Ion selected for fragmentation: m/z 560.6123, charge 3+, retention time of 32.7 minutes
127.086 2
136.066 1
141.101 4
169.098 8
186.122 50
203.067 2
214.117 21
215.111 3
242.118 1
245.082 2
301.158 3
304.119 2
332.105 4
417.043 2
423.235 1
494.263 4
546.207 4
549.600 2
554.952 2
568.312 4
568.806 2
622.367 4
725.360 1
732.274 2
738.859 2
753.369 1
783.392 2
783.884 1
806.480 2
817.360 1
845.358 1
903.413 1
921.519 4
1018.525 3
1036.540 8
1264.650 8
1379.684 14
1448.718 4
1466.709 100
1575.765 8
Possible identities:
1. NVSDEVDDALKAFTR (almost certain, 99%)
Modifications: none
Molecular formula: C71H114N20O27
Monoisotopic mass: 1678.8162 Da
Intensity explained: 80%
Ions assigned: 423.235 [y(3)], 494.263 [y(4)], 622.367 [y(5)], 806.480 [y(7)], 921.519 [y(8)], 1036.540 [y(9)], 568.312 [y(10)++], 1264.650 [y(11)], 1379.684 [y(12)], 1466.709 [y(13)], 783.392 [y(14)++], 214.117 [b(2)], 753.369 [b(14)++], 1018.525 [y(9)-H2O], 1448.718 [y(13)-H2O], 725.360 [y(13)-NH3++], 186.122 [a(2)], 203.067 [int. SD]

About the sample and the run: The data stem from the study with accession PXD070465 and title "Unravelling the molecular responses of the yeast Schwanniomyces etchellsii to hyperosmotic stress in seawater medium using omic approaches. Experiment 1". Recorded for this sample: organism: Schwanniomyces etchellsii; strain: CECT 11406; material: yeast cells. Digestion enzyme: trypsin. The experiment used TripleTOF 6600+ as its mass spectrometer.